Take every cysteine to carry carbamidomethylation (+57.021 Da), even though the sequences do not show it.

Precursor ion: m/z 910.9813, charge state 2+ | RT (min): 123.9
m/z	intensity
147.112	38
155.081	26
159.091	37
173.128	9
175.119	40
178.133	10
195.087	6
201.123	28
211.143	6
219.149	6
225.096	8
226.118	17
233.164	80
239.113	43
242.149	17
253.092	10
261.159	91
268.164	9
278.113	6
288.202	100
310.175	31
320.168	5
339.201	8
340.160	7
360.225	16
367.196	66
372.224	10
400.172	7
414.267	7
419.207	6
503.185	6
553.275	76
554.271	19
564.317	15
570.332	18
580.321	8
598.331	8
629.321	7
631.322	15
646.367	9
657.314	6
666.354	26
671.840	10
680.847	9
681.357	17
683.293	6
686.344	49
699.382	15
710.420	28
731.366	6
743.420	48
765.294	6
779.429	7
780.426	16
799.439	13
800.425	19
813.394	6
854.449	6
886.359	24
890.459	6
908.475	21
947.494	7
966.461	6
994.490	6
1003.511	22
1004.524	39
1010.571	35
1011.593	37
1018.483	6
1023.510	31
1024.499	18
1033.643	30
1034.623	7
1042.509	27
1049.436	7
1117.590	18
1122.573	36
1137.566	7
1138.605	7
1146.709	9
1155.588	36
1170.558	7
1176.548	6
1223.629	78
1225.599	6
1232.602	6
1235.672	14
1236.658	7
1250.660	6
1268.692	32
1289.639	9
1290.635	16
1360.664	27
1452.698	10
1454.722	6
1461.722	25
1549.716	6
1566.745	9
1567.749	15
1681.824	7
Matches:
- LFVTHTVDELLWGYK, 99%
Theoretical neutral mass: 1819.9509 Da | Explained intensity: 49% | Bonds covered: 14 of 14 | Protein: Lysosome membrane protein 2 (SCARB2, Q14108) | Position in protein: 167-181 | Observed mass: 1819.948 Da | Residues whose order the peaks leave open: none
Fragment assignments:
ion	m/z
y1	147.112
immonium W	159.091
int VT-CO	173.128
int VT	201.123
a2	233.164
int TH	239.113
b2	261.159
y2	310.175
int THT	340.160
b3	360.225
y3	367.196
y4	553.275
b5-H2O	580.321
b5	598.331
y5	666.354
y11-H2O++	671.840
y11++	680.847
b6	699.382
y12++	731.366
b7-H2O	780.426
y14++	854.449
y7	908.475
y8	1023.510
b9-H2O	1024.499
b9	1042.509
y9	1122.573
b10	1155.588
y10	1223.629
b11-H2O	1250.660
b11	1268.692
y11	1360.664
y12	1461.722

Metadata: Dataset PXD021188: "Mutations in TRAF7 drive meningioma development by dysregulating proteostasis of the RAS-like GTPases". Organism of origin: Homo sapiens. Protease for the digest: trypsin. Instrument for these spectra: Q Exactive HF.